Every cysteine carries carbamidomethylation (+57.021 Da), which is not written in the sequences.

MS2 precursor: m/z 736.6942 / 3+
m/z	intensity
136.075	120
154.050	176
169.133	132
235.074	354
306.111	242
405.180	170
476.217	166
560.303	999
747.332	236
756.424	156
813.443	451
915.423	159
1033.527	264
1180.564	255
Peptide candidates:
- SM[+15.9949]AVAGVDPAIM[+15.9949]GYGPVPSTQK (near certain, 99%)
Molecular formula: C95H154N24O32S2 | Bonds covered: 11 of 21 | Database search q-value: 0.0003 | Residues the ladder does not order: S1-M2, G6-D8, P9-A10, G13-Y14, P16-V17, P18-K22
Marked peaks:
  136.075 immonium Y
  235.074 b2
  306.111 b3
  405.180 b4
  476.217 b5
  560.303 y5
  747.332 b8
  756.424 y7
  813.443 y8
  915.423 b10
  1033.527 y10
  1180.564 y11

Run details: Sample details: material: biological traces on historical clothing; extract: SDS-PAGE single band, trypsin digest. Digested with trypsin. The mass spectrometer used for acquisition was Orbitrap Astral.